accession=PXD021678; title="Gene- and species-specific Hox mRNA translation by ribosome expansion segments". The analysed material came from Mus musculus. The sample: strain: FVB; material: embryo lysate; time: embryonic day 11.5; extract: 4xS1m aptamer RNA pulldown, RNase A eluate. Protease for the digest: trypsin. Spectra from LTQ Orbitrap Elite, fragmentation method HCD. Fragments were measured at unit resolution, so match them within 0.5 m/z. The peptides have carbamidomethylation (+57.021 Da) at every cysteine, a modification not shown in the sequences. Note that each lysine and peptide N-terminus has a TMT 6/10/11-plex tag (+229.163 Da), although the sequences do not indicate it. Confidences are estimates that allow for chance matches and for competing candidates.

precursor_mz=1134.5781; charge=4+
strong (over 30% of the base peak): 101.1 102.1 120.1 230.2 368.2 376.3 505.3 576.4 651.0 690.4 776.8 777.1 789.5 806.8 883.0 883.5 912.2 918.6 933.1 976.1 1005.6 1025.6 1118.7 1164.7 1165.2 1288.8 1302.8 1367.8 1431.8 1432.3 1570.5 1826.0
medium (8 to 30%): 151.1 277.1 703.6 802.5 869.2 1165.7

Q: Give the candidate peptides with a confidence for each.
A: LRYTEEGKDVDVSVYDFEEEQQEGLLSEVNAEK (near certain, 99%)

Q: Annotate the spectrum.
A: 120.1 F immonium, 376.3 y(1), 505.3 y(2), 576.4 y(3), 690.4 y(4), 776.8 b(16)(3+), 789.5 y(5), 869.2 b(18)(3+), 883.0 b(11)(2+), 912.2 b(19)(3+), 918.6 y(6), 976.1 b(13)(2+), 1005.6 y(7), 1025.6 b(14)(2+), 1118.7 y(8), 1164.7 b(16)(2+), 1288.8 y(10), 1302.8 b(18)(2+), 1431.8 b(20)(2+)